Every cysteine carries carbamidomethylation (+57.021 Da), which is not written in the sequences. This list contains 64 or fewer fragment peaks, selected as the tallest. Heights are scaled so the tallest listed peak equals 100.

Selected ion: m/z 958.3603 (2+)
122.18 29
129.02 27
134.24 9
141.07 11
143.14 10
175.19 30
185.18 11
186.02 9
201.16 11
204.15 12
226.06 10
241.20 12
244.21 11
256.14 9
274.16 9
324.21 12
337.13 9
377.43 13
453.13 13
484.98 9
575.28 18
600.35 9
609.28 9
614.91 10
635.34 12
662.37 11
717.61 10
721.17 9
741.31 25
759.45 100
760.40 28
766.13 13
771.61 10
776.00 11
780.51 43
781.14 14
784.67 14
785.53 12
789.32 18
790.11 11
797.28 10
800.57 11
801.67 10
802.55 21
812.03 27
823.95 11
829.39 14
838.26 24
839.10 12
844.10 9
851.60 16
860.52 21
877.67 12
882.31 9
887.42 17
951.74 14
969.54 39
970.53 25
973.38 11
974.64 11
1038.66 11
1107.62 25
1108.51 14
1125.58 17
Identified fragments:
175.19: y1
575.28: y5
662.37: y6
759.45: y7
969.54: y9
780.51: b6
1038.66: y10-H3PO4
1125.58: y11-H3PO4
241.20: a2
760.40: y7 13C
970.53: y9 13C
Best match: T(+79.97)SS(+79.97)KESS(+79.97)PIPSPTSDR
Match confidence: very low
Next best: T(+79.97)S(+79.97)SKESS(+79.97)PIPSPTSDR [very low]; TS(+79.97)S(+79.97)KESS(+79.97)PIPSPTSDR [very low]; TS(+79.97)SKES(+79.97)S(+79.97)PIPSPTSDR [very low]
The site of the modification is ambiguous.
Observed mass: 1914.706 Da

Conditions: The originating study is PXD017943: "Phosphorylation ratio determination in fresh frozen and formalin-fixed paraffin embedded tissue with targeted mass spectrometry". The sample under study is from Homo sapiens. Experimental condition: material: formalin-fixed paraffin-embedded brain tissue; clinical group: normal brain. Instrument of acquisition: Orbitrap Fusion Lumos. Fragment masses are of low resolution, good to about 0.5 m/z.